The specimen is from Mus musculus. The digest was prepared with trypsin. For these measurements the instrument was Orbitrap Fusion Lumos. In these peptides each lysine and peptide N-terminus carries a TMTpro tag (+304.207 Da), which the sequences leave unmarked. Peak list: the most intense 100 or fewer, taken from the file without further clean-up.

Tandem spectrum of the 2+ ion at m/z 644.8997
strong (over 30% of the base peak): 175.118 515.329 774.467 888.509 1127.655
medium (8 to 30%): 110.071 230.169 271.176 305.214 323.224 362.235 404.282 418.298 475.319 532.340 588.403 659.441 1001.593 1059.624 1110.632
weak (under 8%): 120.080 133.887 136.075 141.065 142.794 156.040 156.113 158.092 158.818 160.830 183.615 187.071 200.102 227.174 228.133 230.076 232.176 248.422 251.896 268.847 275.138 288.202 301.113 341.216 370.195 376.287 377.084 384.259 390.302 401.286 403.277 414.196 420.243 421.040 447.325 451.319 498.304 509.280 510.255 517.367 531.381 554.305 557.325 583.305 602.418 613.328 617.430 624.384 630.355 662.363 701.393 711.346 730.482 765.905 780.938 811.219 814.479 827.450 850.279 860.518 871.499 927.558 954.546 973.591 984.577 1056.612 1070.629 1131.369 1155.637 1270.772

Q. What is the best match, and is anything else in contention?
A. GLLADNLIR (0.99)

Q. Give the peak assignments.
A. y4 = 515.329, y1 = 175.118, b5 = 774.467, b6 = 888.509, b3 = 588.403, intact tag = 305.214, b7 = 1001.593, b2 = 475.319, b4 = 659.441, y2-17 = 271.176, b1 = 362.235, y4-17 = 498.304, y6 = 701.393, y7 = 814.479, y5 = 630.355, y2 = 288.202, y8 = 927.558, int. NL = 228.133, y1-17 = 158.092, int. ADN = 301.113, y3 = 401.286, int. LADN = 414.196, y5-17 = 613.328, a6 = 860.518, int. DN = 230.076, a2 = 447.325, int. NLI = 341.216, int. AD = 187.071, int. LL = 227.174, y3-17 = 384.259

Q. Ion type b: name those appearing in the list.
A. b1, b2, b3, b4, b5, b6 and b7.

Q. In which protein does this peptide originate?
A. Dipeptidase 1 (Dpep1, P31428), residues 340 to 348.

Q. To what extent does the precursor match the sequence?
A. Computed m/z 644.8990, giving +1.0 ppm error.